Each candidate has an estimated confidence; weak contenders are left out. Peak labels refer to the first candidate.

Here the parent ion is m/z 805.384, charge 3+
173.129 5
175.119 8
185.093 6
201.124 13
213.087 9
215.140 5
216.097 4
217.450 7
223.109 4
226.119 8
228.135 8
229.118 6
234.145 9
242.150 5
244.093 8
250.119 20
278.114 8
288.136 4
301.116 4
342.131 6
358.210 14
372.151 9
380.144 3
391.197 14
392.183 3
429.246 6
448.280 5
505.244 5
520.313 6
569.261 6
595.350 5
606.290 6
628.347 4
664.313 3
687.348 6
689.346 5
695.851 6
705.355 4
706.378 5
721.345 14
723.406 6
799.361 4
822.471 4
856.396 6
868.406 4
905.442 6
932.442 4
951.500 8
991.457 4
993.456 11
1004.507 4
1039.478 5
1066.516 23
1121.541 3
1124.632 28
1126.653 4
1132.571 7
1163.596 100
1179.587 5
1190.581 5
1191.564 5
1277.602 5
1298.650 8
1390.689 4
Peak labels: 234.145 -> y2 +SK; 448.280 -> y4 +TI; 595.350 -> y5 +F; 723.406 -> y6 +Q; 822.471 -> y7 +V; 951.500 -> y8 +E; 1163.596 -> y10 +PD; 278.114 -> b2 +NY; 391.197 -> b3 +L; 505.244 -> b4 +N; 606.290 -> b5 +T; 705.355 -> b6 +V; 706.378 -> y6-NH3; 687.348 -> b6-H2O; 250.119 -> a2; 342.131 -> internal PDE; 569.261 -> internal PDEVQ
Rank 1: NYLNTVDQDSTPDEVQFTISK - high
Neutral mass: 2413.130 Da
Stretches of unproven order: N1-Y2, D7-T11, P12-D13, T18-I19, S20-K21

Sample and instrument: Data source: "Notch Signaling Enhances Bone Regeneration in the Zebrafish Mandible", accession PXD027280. The sample derives from Danio rerio. Sample details: material: regenerating mandible tissue. Proteolysis was carried out with trypsin. Instrument of acquisition: Q Exactive HF. Fragments with a clear isotope pattern were recalculated as singly charged ions.